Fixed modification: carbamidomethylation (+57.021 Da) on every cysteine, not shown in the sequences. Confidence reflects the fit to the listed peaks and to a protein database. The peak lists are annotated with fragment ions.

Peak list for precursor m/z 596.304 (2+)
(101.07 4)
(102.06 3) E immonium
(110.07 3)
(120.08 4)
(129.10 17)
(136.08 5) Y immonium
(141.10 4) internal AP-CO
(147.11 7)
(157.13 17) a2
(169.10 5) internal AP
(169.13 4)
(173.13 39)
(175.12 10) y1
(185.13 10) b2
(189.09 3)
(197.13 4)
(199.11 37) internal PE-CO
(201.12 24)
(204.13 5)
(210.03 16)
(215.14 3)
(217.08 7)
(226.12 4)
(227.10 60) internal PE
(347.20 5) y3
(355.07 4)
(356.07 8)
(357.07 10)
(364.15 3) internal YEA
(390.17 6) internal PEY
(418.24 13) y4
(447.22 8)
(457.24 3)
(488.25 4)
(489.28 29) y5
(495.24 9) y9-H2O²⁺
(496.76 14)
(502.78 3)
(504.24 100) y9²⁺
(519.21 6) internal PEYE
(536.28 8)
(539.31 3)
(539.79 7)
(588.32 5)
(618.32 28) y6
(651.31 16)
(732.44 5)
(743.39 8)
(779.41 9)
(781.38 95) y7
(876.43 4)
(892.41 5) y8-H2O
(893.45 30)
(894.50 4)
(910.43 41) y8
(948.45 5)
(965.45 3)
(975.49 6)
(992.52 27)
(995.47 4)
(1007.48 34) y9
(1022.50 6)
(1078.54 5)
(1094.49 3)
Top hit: LAPEYEAAATR - 99%
Elemental formula: C52H82N14O18; Intensity explained: 59%; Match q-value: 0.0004; Protein: Protein disulfide-isomerase A3 (PDIA3, P30101); Protein positions: 63-73; Observed mass: 1190.593 Da

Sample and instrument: Organism: Homo sapiens. Conditions of this sample: material: sperm; extract: acid-extracted protamines, gel bands of protamine 1 and 2. Digest: trypsin. The data come from Orbitrap Fusion Lumos.